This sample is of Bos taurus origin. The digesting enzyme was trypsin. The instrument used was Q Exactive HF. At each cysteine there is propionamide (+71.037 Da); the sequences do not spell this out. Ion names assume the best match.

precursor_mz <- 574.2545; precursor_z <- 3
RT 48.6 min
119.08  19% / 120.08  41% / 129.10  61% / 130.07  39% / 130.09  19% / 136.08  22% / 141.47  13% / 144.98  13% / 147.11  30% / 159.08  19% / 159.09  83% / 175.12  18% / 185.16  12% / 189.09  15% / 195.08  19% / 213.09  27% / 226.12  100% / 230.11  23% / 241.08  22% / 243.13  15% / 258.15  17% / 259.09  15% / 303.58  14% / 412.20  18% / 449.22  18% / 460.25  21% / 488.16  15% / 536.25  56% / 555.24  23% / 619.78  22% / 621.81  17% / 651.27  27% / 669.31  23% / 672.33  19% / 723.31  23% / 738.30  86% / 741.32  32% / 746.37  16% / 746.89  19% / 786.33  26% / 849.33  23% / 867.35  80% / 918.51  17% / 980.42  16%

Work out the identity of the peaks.
226.12	internal PQ
738.30	y6
159.09	imm. W
867.35	y7
129.10	y1-H2O
536.25	y4
741.32	b6
147.11	y1
651.27	y5
849.33	y7-H2O
723.31	b6-H2O
555.24	b5
241.08	b2-H2O
130.09	y1-NH3
449.22	y3
412.20	internal PQW
258.15	y2-NH3
980.42	y8
259.09	b2
243.13	internal LE

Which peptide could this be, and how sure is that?
EEAPQWLESDSCQK (99%)

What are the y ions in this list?
y1, y3, y4, y5, y6, y7 and y8.